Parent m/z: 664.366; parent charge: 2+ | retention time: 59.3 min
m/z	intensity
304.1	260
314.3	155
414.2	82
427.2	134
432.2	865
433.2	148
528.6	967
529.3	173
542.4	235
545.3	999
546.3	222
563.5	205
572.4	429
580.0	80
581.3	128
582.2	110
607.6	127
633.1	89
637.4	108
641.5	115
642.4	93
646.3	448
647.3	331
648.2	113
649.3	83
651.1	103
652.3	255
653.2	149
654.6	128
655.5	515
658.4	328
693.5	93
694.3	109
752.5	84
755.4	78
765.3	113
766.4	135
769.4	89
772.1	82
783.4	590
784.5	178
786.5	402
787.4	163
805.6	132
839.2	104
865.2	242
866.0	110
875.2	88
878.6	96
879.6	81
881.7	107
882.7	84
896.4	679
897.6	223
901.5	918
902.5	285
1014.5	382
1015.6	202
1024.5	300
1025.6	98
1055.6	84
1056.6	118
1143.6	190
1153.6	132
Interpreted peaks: 304.1 y2 +ER, 432.2 y3 +Q, 545.3 y4 +L, 658.4 y5 +I, 786.5 y6 +Q, 901.5 y7 +D, 1014.5 y8 +L, 1143.6 y9 +E, 572.4 y9(2+), 314.3 b3 +LAE, 427.2 b4 +L, 542.4 b5 +D, 783.4 b7 +QI, 896.4 b8 +L, 1024.5 b9 +Q, 1153.6 b10 +E, 414.2 y3-18, 769.4 y6-17, 652.3 b6-18, 765.3 b7-18, 766.4 b7-17, 755.4 a7, 655.5 parent-18(2+), 433.2 y3 M+1, 546.3 y4 M+1, 784.5 b7 M+1, 787.4 y6 M+1, 897.6 b8 M+1, 902.5 y7 M+1, 1015.6 y8 M+1, 1025.6 b9 M+1
Top hit: LAELDQILQER - near certain, 99%
Modified residues: none
Calculated mass: 1326.7143 Da
Share of listed intensity explained: 65%
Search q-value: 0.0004
Neutral mass: 1326.717 Da

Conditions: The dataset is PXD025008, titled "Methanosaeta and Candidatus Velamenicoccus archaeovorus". Sample conditions: run type: fraction series; organism: Methanosaeta and Candidatus Velamenicoccus archaeovorus (enrichment culture); material: cells; medium: methanogenic medium with limonene as carbon source; fraction: gel slice 10. Protease used: trypsin. Tandem mass spectra were obtained on LTQ Orbitrap Velos by means of CID fragmentation. MS2 resolution: low (0.5 m/z tolerance).